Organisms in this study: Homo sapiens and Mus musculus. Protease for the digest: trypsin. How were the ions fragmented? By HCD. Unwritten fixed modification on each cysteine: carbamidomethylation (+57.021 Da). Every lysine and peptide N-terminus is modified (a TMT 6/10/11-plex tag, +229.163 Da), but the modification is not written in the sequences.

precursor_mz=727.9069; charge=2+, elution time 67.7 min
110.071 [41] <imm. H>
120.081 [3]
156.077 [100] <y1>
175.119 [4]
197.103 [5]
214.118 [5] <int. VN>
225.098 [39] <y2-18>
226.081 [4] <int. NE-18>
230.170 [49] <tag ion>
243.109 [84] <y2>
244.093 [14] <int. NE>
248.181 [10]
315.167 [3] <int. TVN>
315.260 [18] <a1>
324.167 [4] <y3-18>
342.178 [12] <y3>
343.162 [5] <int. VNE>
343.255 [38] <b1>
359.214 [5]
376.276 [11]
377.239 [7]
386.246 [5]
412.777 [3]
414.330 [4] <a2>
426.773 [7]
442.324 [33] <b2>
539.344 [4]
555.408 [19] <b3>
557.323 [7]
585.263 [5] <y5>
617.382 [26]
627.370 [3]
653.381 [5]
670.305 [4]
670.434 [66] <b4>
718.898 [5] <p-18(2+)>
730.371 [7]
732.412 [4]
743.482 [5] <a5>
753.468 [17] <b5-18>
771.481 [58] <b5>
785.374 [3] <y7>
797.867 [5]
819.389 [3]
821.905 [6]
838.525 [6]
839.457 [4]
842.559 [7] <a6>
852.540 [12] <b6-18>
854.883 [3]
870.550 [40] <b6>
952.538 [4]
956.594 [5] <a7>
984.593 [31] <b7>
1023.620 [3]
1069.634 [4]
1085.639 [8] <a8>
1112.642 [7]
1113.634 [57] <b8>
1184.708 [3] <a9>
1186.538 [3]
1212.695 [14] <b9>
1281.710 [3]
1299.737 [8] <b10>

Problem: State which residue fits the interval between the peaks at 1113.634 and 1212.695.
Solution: Gap of 99.061 observed, consistent with residue mass 99.068 for valine (V).

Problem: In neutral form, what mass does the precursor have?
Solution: Result 1453.799 Da; calc: (m/z − 1.00728) × 2.

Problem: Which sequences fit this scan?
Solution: LVLDTVNEVSH [99%]